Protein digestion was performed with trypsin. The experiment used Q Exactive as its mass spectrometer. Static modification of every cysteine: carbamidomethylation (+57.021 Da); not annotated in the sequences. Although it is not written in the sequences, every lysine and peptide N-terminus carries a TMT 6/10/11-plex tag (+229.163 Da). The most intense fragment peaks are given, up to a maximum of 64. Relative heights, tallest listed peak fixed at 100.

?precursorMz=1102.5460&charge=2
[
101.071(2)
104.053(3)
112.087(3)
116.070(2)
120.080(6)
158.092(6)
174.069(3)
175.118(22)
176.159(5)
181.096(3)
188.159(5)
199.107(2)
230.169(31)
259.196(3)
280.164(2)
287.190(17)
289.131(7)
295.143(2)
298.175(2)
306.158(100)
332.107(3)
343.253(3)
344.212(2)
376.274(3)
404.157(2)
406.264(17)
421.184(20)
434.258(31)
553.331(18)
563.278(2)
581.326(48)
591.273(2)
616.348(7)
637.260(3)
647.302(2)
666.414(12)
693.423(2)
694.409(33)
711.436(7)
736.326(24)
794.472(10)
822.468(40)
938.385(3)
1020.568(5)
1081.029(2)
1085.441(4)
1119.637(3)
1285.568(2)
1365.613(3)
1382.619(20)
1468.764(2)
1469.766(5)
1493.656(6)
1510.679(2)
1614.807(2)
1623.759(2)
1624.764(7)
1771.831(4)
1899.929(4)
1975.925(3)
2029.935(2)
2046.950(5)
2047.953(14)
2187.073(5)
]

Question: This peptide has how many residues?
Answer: The peptide is 17 residues long.

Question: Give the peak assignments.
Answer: {"175.118": "y1", "306.158": "y2", "421.184": "y3", "637.260": "y5", "736.326": "y6", "938.385": "y8", "1285.568": "y11", "1382.619": "y12", "1510.679": "y13", "1623.759": "y14", "287.190": "b1", "434.258": "b2", "581.326": "b3", "694.409": "b4", "822.468": "b5", "1020.568": "b7", "1119.637": "b8", "1468.764": "b11", "158.092": "y1-NH3", "289.131": "y2-NH3", "404.157": "y3-NH3", "1493.656": "y13-NH3", "259.196": "a1", "406.264": "a2", "553.331": "a3", "666.414": "a4", "794.472": "a5", "181.096": "int PT-H2O", "199.107": "int PT", "280.164": "int PTV-H2O", "295.143": "int FF", "298.175": "int PTV", "332.107": "int TDD", "647.302": "int PTVFSD", "101.071": "imm. Q", "104.053": "imm. M", "112.087": "imm. R-NH3", "120.080": "imm. F", "230.169": "intact tag"}

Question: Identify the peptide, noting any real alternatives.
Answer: GFFIQPTVFSDVTDDMR
Posterior probability: 0.99
Competing matches: -

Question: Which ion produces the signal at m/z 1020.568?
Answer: m/z 1020.568 is b7: the first 7 residues (GFFIQPT), charge 1+.

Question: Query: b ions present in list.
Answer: b1, b2, b3, b4, b5, b7, b8 and b11.

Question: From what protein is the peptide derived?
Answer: Aldehyde dehydrogenase domain-containing protein (NEMVEDRAFT_v1g181421, A7RSB4), residues 372 to 388; number of other genes with the same peptide: 1.

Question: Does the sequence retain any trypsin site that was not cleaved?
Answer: Missed cleavages: none.